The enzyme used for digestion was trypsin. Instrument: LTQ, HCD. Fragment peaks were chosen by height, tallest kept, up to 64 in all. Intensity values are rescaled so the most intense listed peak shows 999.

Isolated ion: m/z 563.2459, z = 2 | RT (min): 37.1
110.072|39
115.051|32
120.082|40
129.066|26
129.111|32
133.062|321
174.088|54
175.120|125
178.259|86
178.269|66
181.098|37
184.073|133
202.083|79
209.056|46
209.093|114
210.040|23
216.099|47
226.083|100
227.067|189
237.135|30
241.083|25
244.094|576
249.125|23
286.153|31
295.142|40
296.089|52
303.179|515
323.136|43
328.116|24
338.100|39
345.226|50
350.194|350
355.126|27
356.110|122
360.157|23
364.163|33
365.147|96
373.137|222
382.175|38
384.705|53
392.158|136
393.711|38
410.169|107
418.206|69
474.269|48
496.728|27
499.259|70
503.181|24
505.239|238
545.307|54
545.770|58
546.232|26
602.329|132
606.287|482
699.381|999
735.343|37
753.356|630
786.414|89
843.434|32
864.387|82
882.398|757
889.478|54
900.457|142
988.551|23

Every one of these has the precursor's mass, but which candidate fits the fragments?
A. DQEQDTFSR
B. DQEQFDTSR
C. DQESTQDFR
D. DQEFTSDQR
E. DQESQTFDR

It's D: DQEFTSDQR. Matched b and y ions stand at 5 for A, 5 for B, 5 for C, 9 for D and 5 for E.

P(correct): 0.99
Peak identities: immonium F = 120.082, y1 = 175.120, a2 = 216.099, b2-H2O = 226.083, b2-NH3 = 227.067, b2 = 244.094, FT internal = 249.125, y2-NH3 = 286.153, y2 = 303.179, b3-H2O = 355.126, b3-NH3 = 356.110, b3 = 373.137, y3 = 418.206, y8-H2O++ = 496.728, b4-NH3 = 503.181, y4 = 505.239, y5 = 606.287, y6-H2O = 735.343, y6 = 753.356, y7-H2O = 864.387, y7 = 882.398
Probably mixed in: EPGGSPGAEAVR, 2+, precursor 563.78. Ions: y3 = 345.226, y4 = 474.269, y5 = 545.307, y6 = 602.329, y7 = 699.381, y8 = 786.414, y9 = 843.434, y10 = 900.457